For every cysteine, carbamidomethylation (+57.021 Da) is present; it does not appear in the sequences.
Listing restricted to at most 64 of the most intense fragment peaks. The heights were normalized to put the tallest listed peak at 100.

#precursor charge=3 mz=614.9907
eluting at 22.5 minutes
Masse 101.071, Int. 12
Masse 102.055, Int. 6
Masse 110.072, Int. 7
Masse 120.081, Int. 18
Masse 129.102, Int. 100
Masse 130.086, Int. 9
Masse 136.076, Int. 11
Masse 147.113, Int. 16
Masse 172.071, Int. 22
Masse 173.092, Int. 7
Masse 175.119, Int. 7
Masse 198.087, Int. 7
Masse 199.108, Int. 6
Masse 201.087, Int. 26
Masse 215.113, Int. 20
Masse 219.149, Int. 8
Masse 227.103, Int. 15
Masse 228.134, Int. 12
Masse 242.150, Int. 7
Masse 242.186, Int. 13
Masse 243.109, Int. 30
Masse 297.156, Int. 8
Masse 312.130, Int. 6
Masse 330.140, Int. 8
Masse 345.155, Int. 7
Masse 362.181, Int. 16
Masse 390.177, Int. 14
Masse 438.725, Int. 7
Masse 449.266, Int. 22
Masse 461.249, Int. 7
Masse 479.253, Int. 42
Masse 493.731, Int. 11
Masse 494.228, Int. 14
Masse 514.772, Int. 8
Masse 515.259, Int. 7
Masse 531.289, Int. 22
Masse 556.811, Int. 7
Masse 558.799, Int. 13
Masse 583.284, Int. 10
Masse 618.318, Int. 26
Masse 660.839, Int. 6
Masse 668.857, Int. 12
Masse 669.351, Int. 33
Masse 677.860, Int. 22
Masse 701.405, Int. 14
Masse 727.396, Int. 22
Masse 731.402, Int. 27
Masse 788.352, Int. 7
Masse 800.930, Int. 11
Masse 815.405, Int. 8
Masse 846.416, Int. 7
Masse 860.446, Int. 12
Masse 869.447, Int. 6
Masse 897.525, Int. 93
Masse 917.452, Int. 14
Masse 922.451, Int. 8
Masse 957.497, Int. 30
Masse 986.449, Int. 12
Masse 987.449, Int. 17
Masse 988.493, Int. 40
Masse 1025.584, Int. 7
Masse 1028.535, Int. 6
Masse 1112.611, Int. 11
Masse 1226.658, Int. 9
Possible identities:
  GGGAFVQNSQPVAVRGGGGK [99%]
Modified residues: none | Backbone bonds with an ion: 10 of 19 | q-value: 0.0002 | Source protein: Kinesin-1 heavy chain (KIF5B, P33176) | Observed mass: 1841.950 Da | Residues whose order the peaks leave open: P11-V12, A13-G19
Assigned peaks:
ion	m/z
Q immonium	101.07
F immonium	120.08
y1-18	129.10
y1-17	130.09
y1	147.11
b3	172.07
a4	215.11
b4	243.11
QNS-18 internal	312.13
QNS internal	330.14
a5	362.18
b5	390.18
y10^2+	449.27
y12^2+	556.81
y14-18^2+	668.86
y14-17^2+	669.35
y14^2+	677.86
y8	701.41
y15^2+	727.40
y16^2+	800.93
y10	897.53
y11	1025.58
y12	1112.61
y13	1226.66

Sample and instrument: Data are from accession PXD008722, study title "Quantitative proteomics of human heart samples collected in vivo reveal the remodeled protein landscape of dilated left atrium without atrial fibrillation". The sample was taken from Homo sapiens. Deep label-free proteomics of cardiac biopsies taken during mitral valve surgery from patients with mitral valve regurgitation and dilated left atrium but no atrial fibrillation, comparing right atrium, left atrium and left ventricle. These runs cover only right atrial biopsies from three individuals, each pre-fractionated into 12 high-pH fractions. Conditions of this sample: material: right atrium biopsy; clinical group: mitral valve regurgitation; fraction: 2. The protease used was trypsin. The instrument in this experiment was Q Exactive; ions were fragmented by HCD.